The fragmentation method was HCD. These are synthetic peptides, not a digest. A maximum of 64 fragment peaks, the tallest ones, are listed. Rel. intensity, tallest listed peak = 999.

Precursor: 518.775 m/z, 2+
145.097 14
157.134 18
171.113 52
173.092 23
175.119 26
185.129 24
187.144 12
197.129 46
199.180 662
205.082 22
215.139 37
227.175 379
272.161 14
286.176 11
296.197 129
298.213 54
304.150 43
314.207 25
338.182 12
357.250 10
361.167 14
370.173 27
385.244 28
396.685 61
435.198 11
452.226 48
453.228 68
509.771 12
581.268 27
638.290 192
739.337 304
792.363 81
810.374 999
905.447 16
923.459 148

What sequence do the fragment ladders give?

The 2+ precursor at m/z 518.775 corresponds to a neutral mass of 1035.535 Da.

y ions: C-terminus first, starting mass water plus a proton (19.018):
y1 175.119: +156.101 = R
y2 338.182: +163.063 = Y
y3 452.226: +114.044 = N
y4 581.268: +129.042 = E
y5 638.290: +57.022 = G
y6 739.337: +101.047 = T
y7 810.374: +71.037 = A
y8 923.459: +113.085 = L/I
From the final y ion to the full peptide (MH+): 113.08 = L/I

b ions, from the N-terminus, starting at a proton (1.007):
b2 227.175: +226.168 = a gap consistent with L/I + L/I
b3 298.213: +71.038 = A

The peptide assignment is ILATGENYR, for which the calculated mass is 1035.535 Da. The masses do not tell L from I, so that choice is not read from the ladders.

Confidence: 99%
Assigned peaks: 810.374 y7 | 199.180 a2 | 227.175 b2 | 739.337 y6 | 638.290 y5 | 923.459 y8 | 792.363 y7-18 | 453.228 y8-18^2 | 396.685 y7-18^2 | 298.213 b3 | 452.226 y3 | 581.268 y4 | 370.173 y6^2 | 175.119 y1 | 185.129 internal LA | 173.092 internal AT | 157.134 internal LA-28 | 905.447 y8-18 | 361.167 y6-18^2 | 145.097 internal AT-28 | 338.182 y2 | 509.771 precursor-18^2 | 286.176 internal LAT | 435.198 y3-17